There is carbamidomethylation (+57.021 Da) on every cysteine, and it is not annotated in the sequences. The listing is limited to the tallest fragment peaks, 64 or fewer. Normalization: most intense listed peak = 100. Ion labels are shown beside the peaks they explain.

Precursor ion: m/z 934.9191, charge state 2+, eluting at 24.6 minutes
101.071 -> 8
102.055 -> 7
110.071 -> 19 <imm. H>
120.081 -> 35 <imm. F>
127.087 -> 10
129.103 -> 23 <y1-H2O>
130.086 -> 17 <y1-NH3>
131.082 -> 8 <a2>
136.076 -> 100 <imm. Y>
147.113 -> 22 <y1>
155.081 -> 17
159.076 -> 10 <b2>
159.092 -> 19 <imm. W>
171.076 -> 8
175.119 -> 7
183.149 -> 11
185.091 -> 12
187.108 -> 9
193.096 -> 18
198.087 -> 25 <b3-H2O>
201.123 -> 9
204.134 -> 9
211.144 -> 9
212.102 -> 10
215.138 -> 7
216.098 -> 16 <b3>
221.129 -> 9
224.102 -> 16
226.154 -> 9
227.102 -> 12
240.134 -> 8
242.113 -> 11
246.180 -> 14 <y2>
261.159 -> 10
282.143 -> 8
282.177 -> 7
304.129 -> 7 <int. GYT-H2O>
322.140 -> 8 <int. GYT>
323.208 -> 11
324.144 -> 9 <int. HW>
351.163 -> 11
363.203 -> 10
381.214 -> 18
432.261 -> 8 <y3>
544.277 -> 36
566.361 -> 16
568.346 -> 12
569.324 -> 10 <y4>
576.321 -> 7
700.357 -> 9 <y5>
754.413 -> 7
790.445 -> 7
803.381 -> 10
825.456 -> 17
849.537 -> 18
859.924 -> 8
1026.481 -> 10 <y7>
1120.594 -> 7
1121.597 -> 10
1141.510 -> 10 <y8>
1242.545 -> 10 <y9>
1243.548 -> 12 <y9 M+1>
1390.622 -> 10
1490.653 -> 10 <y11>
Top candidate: ASGYTFTDYYMHWVK (confident)
PTMs: none
Elemental formula: C89H117N19O24S
Monoisotopic mass: 1867.8240 Da
Error: -0.2 ppm
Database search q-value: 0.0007
Neutral mass: 1867.824 Da
Order not fixed by the main ion series: A1-S2, T5-F6

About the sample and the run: Digest: trypsin. The instrument in this experiment was Q Exactive HF; ions were fragmented by HCD.